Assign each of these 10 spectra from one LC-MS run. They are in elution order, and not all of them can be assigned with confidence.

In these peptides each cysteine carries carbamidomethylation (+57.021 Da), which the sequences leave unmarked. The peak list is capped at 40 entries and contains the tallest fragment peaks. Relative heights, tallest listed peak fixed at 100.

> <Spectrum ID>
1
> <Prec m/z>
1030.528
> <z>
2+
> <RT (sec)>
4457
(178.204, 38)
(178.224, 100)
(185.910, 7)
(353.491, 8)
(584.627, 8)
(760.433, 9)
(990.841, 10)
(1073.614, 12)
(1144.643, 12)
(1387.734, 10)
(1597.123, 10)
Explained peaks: 1073.614 y9 | 1144.643 y10 | 1387.734 y13
Putative peptide: LVEAEMDGAAAAK(+114.04)QVMALK - 0.55

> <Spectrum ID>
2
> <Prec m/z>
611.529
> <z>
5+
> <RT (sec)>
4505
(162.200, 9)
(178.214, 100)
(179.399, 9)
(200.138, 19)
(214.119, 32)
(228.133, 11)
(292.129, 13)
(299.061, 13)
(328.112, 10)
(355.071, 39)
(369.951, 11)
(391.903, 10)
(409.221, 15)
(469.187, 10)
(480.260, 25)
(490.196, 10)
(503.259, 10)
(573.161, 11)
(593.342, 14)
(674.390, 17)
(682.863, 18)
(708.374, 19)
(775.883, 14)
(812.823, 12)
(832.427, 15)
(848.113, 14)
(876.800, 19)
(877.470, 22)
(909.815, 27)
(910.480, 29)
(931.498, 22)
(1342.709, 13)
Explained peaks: 214.119 b2 | 409.221 y3 | 480.260 y4 | 593.342 y5 | 708.374 y6 | 775.883 y13^2+ | 832.427 y14^2+ | 876.800 y22^3+ | 909.815 y23^3+ | 931.498 b24^3+
Putative peptide: VNLVSGHVK(+114.04)TQLIAHDKEVYDIAFSR - 0.90

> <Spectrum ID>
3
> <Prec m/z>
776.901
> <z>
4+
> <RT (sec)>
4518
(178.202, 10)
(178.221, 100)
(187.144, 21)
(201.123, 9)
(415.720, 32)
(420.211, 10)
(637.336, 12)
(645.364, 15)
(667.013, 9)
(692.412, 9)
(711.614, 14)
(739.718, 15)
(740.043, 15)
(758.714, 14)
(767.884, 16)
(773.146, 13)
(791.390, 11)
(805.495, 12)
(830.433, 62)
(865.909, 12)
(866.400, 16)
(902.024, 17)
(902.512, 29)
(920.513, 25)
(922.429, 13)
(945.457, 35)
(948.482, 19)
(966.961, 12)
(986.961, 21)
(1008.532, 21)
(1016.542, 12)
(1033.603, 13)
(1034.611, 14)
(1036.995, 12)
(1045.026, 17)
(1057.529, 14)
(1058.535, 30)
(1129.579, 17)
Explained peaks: 420.211 b6-H2O^2+ | 692.412 y5 | 805.495 y6 | 865.909 b14^2+ | 902.512 y7-H2O | 920.513 y7 | 922.429 b15^2+ | 986.961 b16^2+ | 1033.603 y8 | 1034.611 y8 isotope
Putative peptide: YVK(+114.04)NTHATTHNAYDLEVIDIFKIER - 0.90

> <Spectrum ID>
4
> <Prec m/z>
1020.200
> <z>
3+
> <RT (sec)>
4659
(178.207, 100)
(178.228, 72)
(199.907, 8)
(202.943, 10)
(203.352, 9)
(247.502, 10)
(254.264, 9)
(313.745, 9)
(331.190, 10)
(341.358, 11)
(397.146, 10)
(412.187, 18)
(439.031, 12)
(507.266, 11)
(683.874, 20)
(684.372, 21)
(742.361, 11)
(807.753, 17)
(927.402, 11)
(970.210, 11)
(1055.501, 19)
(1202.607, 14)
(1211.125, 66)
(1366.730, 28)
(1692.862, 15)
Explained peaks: 412.187 b3 | 507.266 b4-H2O | 683.874 y13^2+ | 684.372 y13^2+ isotope | 1202.607 y21-NH3^2+ | 1211.125 y21^2+ | 1366.730 y13 | 1692.862 b13
Putative peptide: FYTLIPHDFGMKK(+114.04)PPLLNNADSVQAK - 0.35; or FYTLIPHDFGMK(+114.04)KPPLLNNADSVQAK - 0.25
The fragments leave the site open.

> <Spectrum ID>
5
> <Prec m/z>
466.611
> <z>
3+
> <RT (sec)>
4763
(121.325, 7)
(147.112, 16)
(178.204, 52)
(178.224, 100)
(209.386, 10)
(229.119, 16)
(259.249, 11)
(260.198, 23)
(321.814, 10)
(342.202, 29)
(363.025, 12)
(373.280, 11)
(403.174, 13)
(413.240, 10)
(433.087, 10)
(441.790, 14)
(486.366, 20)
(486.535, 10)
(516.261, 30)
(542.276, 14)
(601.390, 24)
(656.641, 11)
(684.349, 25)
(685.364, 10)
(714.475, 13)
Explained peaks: 147.112 y1 | 260.198 y2 | 342.202 LDL internal | 373.280 y3 | 403.174 b2 | 413.240 ALDL internal | 441.790 y8^2+ | 486.366 y4 | 516.261 b3 | 601.390 y5 | 684.349 b5 | 714.475 y6
Putative peptide: CK(+114.04)IPALDLLIK - 0.99

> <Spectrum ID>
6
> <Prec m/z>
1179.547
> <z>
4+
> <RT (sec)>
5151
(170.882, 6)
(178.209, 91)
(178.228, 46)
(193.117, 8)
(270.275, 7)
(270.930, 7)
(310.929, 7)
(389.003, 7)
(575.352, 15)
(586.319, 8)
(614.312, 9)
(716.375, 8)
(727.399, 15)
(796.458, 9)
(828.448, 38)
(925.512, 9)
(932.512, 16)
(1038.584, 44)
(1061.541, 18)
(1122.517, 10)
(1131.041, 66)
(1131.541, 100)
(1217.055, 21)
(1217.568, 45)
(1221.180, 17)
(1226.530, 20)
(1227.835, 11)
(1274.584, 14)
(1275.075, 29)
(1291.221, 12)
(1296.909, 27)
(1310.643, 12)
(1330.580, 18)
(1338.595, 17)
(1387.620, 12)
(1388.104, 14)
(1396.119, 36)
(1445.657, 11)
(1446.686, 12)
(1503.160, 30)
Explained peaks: 575.352 y5 | 586.319 a4 | 614.312 b4 | 727.399 b5 | 828.448 b6 | 925.512 b7 | 932.512 y8 | 1038.584 b8 | 1061.541 y9 | 1122.517 y19-NH3^2+ | 1131.041 y19^2+ | 1131.541 y19^2+ isotope | 1217.055 y21^2+ | 1226.530 y32^3+ | 1274.584 y22^2+ | 1275.075 y22^2+ isotope | 1338.595 y23^2+ | 1387.620 y24-NH3^2+ | 1396.119 y24^2+ | 1445.657 y25^2+ | 1446.686 y12
Putative peptide: IEEK(+114.04)LTPLPEDNSMNVDQDGDPSDRMEVQEQEEDISSLIR - 0.90

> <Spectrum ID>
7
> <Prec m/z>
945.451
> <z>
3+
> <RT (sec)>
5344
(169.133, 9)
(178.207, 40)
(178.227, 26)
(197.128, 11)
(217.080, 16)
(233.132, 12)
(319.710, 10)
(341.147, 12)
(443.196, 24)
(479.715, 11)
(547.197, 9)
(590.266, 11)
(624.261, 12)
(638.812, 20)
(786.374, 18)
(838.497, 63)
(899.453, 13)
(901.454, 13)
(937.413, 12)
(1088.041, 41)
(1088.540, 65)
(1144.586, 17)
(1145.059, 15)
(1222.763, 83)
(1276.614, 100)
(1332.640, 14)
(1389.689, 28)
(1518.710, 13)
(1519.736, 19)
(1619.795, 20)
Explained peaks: 217.080 b2 | 443.196 PVMD internal | 547.197 b6 | 638.812 y9^2+ | 937.413 y7 | 1088.041 y17^2+ | 1088.540 y17^2+ isotope | 1144.586 y18^2+ | 1276.614 y9 | 1389.689 y10 | 1619.795 y12
Putative peptide: SEDGASLPVMDLTELPK(+114.04)CTVCLER - 0.90

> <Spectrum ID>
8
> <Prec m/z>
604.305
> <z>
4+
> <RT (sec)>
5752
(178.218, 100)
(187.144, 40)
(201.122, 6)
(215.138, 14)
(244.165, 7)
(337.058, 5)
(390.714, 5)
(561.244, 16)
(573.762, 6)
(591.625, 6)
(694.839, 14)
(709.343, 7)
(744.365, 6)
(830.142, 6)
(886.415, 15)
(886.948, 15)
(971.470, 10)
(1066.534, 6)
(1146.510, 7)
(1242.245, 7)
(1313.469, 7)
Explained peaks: 187.144 a2 | 215.138 b2 | 561.244 y4 | 573.762 y9^2+ | 694.839 y10^2+ | 744.365 y11^2+ | 1146.510 y9
Putative peptide: TLEEAVGNIVK(+114.04)FLGMHPCER - 0.90

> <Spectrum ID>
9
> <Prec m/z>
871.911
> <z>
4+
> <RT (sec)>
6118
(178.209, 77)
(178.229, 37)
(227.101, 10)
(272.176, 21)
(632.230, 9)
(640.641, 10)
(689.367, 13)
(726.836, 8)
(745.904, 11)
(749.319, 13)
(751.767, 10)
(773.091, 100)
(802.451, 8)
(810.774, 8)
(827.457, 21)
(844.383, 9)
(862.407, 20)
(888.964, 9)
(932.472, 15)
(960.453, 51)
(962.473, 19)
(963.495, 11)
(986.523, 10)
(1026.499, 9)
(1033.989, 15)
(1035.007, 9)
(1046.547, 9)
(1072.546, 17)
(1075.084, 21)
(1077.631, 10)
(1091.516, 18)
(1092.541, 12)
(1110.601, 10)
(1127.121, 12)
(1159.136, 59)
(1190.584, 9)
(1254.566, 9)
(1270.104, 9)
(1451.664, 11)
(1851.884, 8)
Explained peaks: 632.230 b7-H2O | 640.641 y15^3+ | 749.319 b8 | 802.451 y6 | 844.383 b9-H2O | 862.407 b9 | 960.453 y15^2+ | 962.473 y7 | 1033.989 y16^2+ | 1072.546 b11 | 1091.516 y8 | 1190.584 y9 | 1254.566 y20-H2O^2+ | 1451.664 y11
Putative peptide: SGSSMEAVLPIMSQFPEIETCVECSAK(+114.04)NLR - 0.90

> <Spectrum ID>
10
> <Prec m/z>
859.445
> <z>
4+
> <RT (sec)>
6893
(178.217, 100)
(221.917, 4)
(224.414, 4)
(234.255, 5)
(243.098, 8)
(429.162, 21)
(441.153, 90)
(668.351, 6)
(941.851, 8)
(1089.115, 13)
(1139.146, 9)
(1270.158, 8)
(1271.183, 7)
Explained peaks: 243.098 b2 | 429.162 b4 | 668.351 y6 | 1089.115 y19^2+
Putative peptide: (+42.01)-AEEGIAAGGVM(+15.99)DVNTALQEVLK(+114.04)TALIHDGLAR - 0.60

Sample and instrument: Source species: Homo sapiens. The study maps ubiquitylation sites in the ubiquitin ligase mysterin by ubiquitin remnant (K-ε-GG) profiling. HEK293T cells transiently expressed FLAG-tagged wild-type mysterin or its RING finger, RZ finger, ATPase, or combined mutants, or an empty mock control, each in duplicate. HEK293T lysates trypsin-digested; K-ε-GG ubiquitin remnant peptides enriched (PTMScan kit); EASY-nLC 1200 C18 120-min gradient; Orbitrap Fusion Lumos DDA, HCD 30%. Conditions of this sample: strain: HEK293T; material: cells; genotype: mysterin RING finger mutant (H4014N) overexpression; extract: K-ε-GG ubiquitin remnant peptide enrichment. The proteins underwent trypsin digestion. Fragmentation was carried out by HCD, with Orbitrap Fusion Lumos as the instrument.